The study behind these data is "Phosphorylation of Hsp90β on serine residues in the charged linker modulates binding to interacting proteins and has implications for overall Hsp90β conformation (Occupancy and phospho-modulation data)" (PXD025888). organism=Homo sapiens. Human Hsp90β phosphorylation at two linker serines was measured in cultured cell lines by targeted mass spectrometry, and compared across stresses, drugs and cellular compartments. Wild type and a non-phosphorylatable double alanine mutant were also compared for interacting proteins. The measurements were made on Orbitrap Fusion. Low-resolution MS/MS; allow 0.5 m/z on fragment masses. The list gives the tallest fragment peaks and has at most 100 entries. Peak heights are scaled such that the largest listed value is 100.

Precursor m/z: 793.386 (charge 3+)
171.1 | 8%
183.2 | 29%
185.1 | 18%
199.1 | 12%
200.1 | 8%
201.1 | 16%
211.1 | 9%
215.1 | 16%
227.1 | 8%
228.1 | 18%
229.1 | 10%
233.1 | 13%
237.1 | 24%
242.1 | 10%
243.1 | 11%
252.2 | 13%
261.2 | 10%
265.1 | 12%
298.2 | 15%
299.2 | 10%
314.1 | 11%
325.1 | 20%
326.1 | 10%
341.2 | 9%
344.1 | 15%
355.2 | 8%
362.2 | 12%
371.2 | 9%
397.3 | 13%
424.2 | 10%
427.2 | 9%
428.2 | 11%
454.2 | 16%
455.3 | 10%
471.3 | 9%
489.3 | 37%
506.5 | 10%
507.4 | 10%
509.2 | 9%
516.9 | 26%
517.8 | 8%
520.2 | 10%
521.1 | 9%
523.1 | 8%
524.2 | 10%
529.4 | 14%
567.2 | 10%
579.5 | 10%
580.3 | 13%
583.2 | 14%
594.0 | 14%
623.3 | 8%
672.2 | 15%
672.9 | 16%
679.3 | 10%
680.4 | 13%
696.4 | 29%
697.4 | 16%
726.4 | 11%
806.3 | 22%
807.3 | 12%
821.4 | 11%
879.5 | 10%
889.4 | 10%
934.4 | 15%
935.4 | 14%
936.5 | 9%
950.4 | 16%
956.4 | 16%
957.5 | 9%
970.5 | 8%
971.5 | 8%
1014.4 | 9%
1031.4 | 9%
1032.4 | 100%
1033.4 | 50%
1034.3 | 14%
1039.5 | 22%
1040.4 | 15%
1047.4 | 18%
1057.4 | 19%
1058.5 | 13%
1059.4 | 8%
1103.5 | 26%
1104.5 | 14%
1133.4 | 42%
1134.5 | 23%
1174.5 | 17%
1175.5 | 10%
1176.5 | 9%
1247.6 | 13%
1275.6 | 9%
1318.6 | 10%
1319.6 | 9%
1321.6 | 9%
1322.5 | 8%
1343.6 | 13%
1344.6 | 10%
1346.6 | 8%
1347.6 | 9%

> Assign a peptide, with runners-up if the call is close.
#1 ATR[Label:13C(6)15N(4)]DELPYTFAAPESYEELR[Label:13C(6)15N(4)]	almost certain

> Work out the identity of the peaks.
185.1 [y1], 298.2 [y2], 397.3 [b7²⁺], 427.2 [y3], 454.2 [b4], 516.9 [y8²⁺], 529.4 [b9²⁺], 583.2 [b5], 679.3 [b6-NH3], 696.4 [b6], 697.4 [b6 M+1], 806.3 [y6], 807.3 [y6 M+1], 935.4 [y7], 936.5 [y7 M+1], 956.4 [b8], 957.5 [b8 M+1], 1014.4 [y8-H2O], 1032.4 [y8], 1033.4 [y8 M+1], 1039.5 [b9-H2O], 1057.4 [b9], 1058.5 [b9 M+1], 1103.5 [y9], 1104.5 [y9 M+1], 1174.5 [y10], 1175.5 [y10 M+1], 1275.6 [b11], 1321.6 [y11], 1322.5 [y11 M+1], 1346.6 [b12], 1347.6 [b12 M+1]

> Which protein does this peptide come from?
Nucleolar protein 14 (NOP14, P78316), residues 417 to 436.